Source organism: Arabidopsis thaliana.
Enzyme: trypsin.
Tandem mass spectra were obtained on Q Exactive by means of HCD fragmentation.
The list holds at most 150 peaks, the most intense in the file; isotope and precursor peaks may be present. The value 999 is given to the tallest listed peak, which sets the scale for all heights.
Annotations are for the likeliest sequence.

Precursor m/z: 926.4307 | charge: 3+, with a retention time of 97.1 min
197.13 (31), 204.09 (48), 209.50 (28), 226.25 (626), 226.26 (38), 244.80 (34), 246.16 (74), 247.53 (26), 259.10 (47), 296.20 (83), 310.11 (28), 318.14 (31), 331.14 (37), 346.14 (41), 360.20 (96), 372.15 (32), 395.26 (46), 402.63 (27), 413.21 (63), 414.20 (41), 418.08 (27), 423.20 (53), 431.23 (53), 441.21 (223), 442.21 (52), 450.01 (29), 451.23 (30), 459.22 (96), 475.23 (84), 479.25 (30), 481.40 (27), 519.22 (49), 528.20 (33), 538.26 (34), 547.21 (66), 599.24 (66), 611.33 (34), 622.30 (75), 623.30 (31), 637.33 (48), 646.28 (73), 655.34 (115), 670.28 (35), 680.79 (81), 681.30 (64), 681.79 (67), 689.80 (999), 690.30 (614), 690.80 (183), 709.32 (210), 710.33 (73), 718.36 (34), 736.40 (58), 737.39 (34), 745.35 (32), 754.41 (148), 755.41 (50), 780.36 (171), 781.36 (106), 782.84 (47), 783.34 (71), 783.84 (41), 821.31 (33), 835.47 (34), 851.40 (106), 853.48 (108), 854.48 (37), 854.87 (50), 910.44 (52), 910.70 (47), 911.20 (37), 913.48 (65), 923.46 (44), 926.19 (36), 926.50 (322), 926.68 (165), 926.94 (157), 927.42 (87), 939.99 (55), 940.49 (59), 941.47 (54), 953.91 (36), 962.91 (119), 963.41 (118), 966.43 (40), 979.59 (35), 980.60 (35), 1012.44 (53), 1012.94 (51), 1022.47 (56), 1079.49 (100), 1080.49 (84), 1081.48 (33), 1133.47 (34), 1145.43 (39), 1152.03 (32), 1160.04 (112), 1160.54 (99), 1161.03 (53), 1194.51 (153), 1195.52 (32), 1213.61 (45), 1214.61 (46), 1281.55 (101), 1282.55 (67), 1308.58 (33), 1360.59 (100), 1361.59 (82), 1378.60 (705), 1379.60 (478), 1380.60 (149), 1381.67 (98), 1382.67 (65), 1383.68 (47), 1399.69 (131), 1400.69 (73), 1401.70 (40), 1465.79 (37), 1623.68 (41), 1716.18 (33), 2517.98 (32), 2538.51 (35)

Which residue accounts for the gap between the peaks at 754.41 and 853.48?
The distance between the peaks is 99.07, which fits the residue mass of valine (V), 99.07.

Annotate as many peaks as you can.
246.16 y2 +AR
360.20 y3 +N
475.23 y4 +D
622.30 y5 +F
709.32 y6 +S
780.36 y7 +A
851.40 y8 +A
1022.47 y10 +GN
1079.49 y11 +G
1194.51 y12 +N[Deamidated]
1281.55 y13 +S
1378.60 y14 +P
689.80 y14++
782.84 y15++ +W
854.87 y17++ +SG
962.91 y19++ +SE
1012.44 y20++ +V
1160.04 y23++ +PVV
259.10 b4
346.14 b5 +S
459.22 b6 +L
655.34 b8 +PV
754.41 b9 +V
853.48 b10 +V
1213.61 b14
1399.69 b15 +W
1360.59 y14-H2O
680.79 y14-H2O++
953.91 y19-H2O++
441.21 b6-H2O
538.26 b7-H2O
637.33 b8-H2O
736.40 b9-H2O
835.47 b10-H2O
1381.67 b15-H2O
318.14 a5
431.23 a6
197.13 internal PV
296.20 internal PVV
331.14 internal SGW
395.26 internal PVVV
528.20 internal PSN[Deamidated]GGN
442.21 b6-H2O isotope
623.30 y5 isotope
681.30 y14-H2O++ isotope
681.79 y14-H2O++ 2nd isotope
690.30 y14++ isotope
690.80 y14++ 2nd isotope
710.33 y6 isotope
755.41 b9 isotope
781.36 y7 isotope
783.34 y15++ isotope
783.84 y15++ 2nd isotope
854.48 b10 isotope
963.41 y19++ isotope
1012.94 y20++ isotope
1080.49 y11 isotope
1160.54 y23++ isotope
1214.61 b14 isotope
1282.55 y13 isotope
1361.59 y14-H2O isotope
1379.60 y14 isotope
1380.60 y14 2nd isotope
1382.67 b15-H2O isotope
1383.68 b15-H2O 2nd isotope
1400.69 b15 isotope
1401.70 b15 2nd isotope

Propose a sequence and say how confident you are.
1. SGGGSLPVVVSESGWPSN[Deamidated]GGNAASFDNAR (prob. 99%)

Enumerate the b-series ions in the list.
b4, b5, b6, b8, b9, b10, b14 and b15.